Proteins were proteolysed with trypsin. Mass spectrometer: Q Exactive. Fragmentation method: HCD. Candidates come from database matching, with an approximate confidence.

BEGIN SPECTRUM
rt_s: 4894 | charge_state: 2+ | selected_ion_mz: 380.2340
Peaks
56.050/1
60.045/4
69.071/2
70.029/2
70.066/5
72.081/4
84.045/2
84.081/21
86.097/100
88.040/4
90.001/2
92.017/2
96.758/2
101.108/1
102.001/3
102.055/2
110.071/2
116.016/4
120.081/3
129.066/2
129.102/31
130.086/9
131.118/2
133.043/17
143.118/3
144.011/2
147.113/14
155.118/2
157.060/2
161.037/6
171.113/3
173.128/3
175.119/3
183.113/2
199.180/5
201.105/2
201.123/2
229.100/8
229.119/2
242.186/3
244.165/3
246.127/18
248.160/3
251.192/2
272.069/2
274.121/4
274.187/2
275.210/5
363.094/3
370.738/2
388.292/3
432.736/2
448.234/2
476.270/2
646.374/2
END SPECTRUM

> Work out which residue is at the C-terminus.
K, that is, lysine.

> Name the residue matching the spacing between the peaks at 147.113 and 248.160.
The distance between the peaks is 101.047, which fits the residue mass of threonine (T), 101.048.

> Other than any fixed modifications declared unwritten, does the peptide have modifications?
No.

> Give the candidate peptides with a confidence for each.
LGLVETK (confidence 95%)

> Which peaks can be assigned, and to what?
72.081 [imm(V)]; 84.045 [imm(E-H2O)]; 84.081 [imm(K-NH3)]; 86.097 [imm(L/I)]; 101.108 [imm(K)]; 102.055 [imm(E)]; 129.102 [y1-H2O]; 130.086 [y1-NH3]; 143.118 [a2]; 147.113 [y1]; 171.113 [b2]; 201.123 [VE-CO internal]; 229.119 [VE internal]; 248.160 [y2]; 476.270 [y4]; 646.374 [y6]